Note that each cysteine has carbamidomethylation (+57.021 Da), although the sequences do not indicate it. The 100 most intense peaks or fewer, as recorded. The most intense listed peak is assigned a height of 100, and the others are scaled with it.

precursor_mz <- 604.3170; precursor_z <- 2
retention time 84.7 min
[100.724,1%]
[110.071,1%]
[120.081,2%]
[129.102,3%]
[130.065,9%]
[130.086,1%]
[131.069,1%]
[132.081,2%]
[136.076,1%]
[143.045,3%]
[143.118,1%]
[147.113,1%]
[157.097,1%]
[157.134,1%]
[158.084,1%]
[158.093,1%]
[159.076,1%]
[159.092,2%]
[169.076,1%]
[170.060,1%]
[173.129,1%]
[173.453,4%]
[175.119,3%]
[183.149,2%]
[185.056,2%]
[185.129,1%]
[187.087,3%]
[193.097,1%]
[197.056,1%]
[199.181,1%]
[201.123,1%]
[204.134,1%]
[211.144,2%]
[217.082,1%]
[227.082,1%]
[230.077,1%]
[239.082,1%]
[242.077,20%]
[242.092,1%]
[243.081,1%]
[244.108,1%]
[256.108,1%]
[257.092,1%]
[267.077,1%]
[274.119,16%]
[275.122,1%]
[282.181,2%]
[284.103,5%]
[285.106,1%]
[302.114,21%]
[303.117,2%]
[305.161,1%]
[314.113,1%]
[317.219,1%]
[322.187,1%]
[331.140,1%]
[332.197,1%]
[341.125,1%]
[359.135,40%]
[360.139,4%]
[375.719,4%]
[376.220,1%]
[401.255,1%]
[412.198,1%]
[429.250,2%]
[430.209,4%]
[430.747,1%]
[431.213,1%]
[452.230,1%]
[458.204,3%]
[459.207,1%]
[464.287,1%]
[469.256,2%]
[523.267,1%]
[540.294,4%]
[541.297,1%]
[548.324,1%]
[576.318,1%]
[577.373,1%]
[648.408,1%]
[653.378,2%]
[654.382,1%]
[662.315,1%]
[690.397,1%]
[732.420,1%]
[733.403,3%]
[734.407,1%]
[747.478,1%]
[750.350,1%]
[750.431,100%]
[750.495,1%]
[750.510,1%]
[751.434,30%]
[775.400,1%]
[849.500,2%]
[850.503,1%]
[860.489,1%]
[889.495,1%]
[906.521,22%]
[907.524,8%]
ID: DWGVPIAFFR
P(correct): 99%
Modified residues: none
Calculated mass: 1206.6186 Da
Precursor error: +0.7 ppm
Neutral mass: 1206.619 Da
Identified fragments: 120.081 immonium F, 129.102 internal-GV-CO, 157.097 internal-GV, 157.134 internal-IA-CO, 158.093 y1-NH3, 159.092 immonium W, 175.119 y1, 183.149 internal-PI-CO, 185.129 internal-IA, 211.144 internal-PI, 244.108 internal-WG, 274.119 a2, 275.122 a2 M+1, 282.181 internal-PIA, 284.103 b2-H2O, 285.106 b2-H2O M+1, 302.114 b2, 303.117 b2 M+1, 305.161 y2-NH3, 322.187 y2, 331.140 a3, 332.197 internal-IAF, 341.125 b3-H2O, 359.135 b3, 360.139 b3 M+1, 375.719 y6^2, 376.220 y6^2 M+1, 429.250 internal-PIAF, 430.209 a4, 431.213 a4 M+1, 452.230 y3-NH3, 458.204 b4, 459.207 b4 M+1, 469.256 y3, 523.267 y4-NH3, 540.294 y4, 541.297 y4 M+1, 576.318 internal-PIAFF, 653.378 y5, 654.382 y5 M+1, 733.403 y6-NH3, 734.407 y6-NH3 M+1, 750.431 y6, 751.434 y6 M+1, 849.500 y7, 850.503 y7 M+1, 889.495 y8-NH3, 906.521 y8, 907.524 y8 M+1

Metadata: The study's record names Sulfurospirillum multivorans and Sulfurospirillum cavolei NBRC 109482. Sample conditions: material: cells; extract: crude extract, short SDS gel cleanup. Proteins were digested with trypsin. The peptide ions were fragmented by HCD; the mass spectrometer was Orbitrap Fusion.